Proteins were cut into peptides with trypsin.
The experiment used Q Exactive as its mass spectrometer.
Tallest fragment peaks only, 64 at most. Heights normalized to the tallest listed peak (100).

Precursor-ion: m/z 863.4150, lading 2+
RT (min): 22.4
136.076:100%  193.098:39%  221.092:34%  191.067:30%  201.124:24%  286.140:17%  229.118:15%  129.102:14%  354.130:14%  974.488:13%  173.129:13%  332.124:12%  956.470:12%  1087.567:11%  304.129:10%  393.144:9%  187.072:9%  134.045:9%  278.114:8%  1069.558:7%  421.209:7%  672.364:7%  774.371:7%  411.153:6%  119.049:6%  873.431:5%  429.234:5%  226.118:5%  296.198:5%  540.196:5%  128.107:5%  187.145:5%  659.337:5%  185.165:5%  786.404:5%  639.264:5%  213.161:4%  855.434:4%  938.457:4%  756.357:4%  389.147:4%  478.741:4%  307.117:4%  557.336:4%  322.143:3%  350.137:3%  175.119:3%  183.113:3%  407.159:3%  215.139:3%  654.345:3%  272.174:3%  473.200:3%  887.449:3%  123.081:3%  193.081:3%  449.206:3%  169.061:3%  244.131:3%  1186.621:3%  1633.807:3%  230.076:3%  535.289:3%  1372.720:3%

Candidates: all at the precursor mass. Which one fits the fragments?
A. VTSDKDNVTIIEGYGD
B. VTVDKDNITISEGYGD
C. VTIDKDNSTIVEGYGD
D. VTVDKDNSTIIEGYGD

Answer: C

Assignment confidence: 99%
Interpreted peaks: y1 134.045 | y2 191.067 | y3 354.130 | y4 411.153 | y5 540.196 | y6 639.264 | b2 201.124 | b4 429.234 | b5 557.336 | b6 672.364 | b7 786.404 | b8 873.431 | b9 974.488 | b10 1087.567 | b11 1186.621 | b13 1372.720 | y4-H2O 393.144 | b2-H2O 183.113 | b3-H2O 296.198 | b6-H2O 654.345 | b8-H2O 855.434 | b9-H2O 956.470 | b9-H2O²⁺ 478.741 | b10-H2O 1069.558 | b10-H2O²⁺ 535.289 | a2 173.129 | int. EG-H2O 169.061 | int. IV-CO 185.165 | int. EG 187.072 | int. TI-CO 187.145 | int. GY-CO 193.098 | int. IV 213.161 | int. TI 215.139 | int. GY 221.092 | int. ID 229.118 | int. DN 230.076 | int. DK 244.131 | int. GYG 278.114 | int. VEG 286.140 | int. EGY-H2O 332.124 | int. EGY 350.137 | int. EGYG 407.159 | int. VEGY 449.206 | int. DKDN 473.200 | imm. Y 136.076